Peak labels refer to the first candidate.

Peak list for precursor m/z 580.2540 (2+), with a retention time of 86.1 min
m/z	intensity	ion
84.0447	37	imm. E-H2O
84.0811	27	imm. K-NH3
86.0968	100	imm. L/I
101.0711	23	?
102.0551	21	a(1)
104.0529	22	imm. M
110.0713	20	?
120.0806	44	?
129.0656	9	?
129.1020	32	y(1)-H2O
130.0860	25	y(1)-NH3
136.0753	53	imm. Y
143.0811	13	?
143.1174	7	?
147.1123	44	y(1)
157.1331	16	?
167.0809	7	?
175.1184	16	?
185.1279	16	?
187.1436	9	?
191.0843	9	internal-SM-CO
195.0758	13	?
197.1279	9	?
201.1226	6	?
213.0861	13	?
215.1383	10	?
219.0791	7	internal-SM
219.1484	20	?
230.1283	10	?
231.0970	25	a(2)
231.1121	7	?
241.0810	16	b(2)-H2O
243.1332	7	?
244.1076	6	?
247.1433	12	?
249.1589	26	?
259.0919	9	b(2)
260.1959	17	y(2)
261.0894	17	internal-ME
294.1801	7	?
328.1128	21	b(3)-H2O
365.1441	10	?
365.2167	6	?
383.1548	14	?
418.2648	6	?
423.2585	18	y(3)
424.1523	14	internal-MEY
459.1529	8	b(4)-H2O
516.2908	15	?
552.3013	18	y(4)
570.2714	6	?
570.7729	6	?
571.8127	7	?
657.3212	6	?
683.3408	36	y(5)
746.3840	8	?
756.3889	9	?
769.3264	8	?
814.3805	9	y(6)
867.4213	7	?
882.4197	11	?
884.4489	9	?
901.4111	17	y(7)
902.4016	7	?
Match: EESMMEYLK (confidence 99%)
Calculated mass: 1158.4937 Da; Share of listed intensity explained: 57%; Source protein: Moesin a (MSN, A0A671WQX7); Position in protein: 201-209; Protein's organism: Sparus aurata; Observed mass: 1158.493 Da

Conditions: Sample species: Sparus aurata. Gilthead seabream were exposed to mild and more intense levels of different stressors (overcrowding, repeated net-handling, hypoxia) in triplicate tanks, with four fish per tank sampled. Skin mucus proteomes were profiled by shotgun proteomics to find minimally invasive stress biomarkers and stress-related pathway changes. Sample details: material: skin mucus; treatment: hypoxia. The proteins were cleaved with trypsin. Instrument of acquisition: Q Exactive.